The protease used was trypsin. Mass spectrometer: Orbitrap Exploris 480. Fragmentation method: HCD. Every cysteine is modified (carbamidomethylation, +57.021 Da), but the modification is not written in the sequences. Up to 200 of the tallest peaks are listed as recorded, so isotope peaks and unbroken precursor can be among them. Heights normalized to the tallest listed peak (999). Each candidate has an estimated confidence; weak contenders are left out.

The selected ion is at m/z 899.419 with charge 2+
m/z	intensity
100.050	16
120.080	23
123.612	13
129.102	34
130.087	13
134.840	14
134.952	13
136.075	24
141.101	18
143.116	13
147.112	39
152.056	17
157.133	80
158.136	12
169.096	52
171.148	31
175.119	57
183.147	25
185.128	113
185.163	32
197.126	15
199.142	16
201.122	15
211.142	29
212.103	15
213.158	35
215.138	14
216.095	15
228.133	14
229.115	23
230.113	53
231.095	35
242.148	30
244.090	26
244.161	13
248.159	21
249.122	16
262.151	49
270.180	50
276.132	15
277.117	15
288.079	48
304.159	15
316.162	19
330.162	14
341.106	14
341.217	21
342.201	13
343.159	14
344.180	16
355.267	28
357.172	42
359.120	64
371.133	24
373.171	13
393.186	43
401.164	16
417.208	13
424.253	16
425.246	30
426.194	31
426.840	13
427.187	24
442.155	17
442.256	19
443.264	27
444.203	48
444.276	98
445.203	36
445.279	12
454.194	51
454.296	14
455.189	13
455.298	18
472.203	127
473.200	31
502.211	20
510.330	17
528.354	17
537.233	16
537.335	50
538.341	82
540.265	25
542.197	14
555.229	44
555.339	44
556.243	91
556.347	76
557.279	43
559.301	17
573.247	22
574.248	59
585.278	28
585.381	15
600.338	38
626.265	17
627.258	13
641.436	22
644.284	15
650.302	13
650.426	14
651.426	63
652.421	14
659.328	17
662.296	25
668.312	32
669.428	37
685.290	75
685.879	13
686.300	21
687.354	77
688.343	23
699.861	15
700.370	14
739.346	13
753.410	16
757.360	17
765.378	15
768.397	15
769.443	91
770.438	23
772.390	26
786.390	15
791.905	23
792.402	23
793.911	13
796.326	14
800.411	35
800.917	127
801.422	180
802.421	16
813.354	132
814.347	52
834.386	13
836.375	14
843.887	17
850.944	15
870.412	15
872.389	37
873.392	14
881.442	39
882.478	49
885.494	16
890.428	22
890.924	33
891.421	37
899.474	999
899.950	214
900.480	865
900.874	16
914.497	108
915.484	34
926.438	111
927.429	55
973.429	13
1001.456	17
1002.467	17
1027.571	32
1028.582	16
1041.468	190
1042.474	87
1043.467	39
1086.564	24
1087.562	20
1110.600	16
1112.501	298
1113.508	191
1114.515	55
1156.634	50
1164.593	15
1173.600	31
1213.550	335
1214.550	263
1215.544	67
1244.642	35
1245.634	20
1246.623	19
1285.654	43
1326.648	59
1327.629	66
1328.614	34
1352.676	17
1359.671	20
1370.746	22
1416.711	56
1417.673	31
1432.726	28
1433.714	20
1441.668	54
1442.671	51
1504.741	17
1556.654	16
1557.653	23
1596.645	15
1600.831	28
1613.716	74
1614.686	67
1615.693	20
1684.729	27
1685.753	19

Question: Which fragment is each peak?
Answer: 175.119 (y1 +R) | 262.151 (y2 +S) | 393.186 (y3 +M) | 556.243 (y4 +Y) | 685.290 (y5 +E) | 813.354 (y6 +Q) | 926.438 (y7 +I) | 1041.468 (y8 +D) | 1112.501 (y9 +A) | 1213.550 (y10 +T) | 1326.648 (y11 +L) | 1441.668 (y12 +D) | 1613.716 (y14 +GD) | 1684.729 (y15 +A) | 185.128 (b2 +IA) | 242.148 (b3 +G) | 357.172 (b4 +D) | 472.203 (b5 +D) | 585.278 (b6 +L) | 757.360 (b8 +TA) | 872.389 (b9 +D) | 796.326 (y6-NH3) | 454.194 (b5-H2O) | 668.312 (b7-H2O) | 739.346 (b8-H2O) | 157.133 (a2) | 890.428 (parent-H2O++) | 288.079 (GDD internal) | 359.120 (AGDD internal) | 401.164 (GDDL internal) | 136.075 (imm Y) | 158.136 (a2 M+1) | 686.300 (y5 M+1) | 873.392 (b9 M+1) | 890.924 (parent-H2O++ M+1) | 891.421 (parent-H2O++ M+2) | 1042.474 (y8 M+1) | 1113.508 (y9 M+1) | 1114.515 (y9 M+2) | 1214.550 (y10 M+1) | 1215.544 (y10 M+2) | 1442.671 (y12 M+1)

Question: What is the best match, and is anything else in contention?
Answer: IAGDDLTADIQEYMSR
Chance of being right: 0.99
Another precursor seems to contribute: VVPAFEEIINSPINTR/2 at m/z 899.99, with 199.142 (b2) | 772.390 (b7) | 801.422 (y7) | 914.497 (y8) | 1156.634 (y10) | 1600.831 (y14)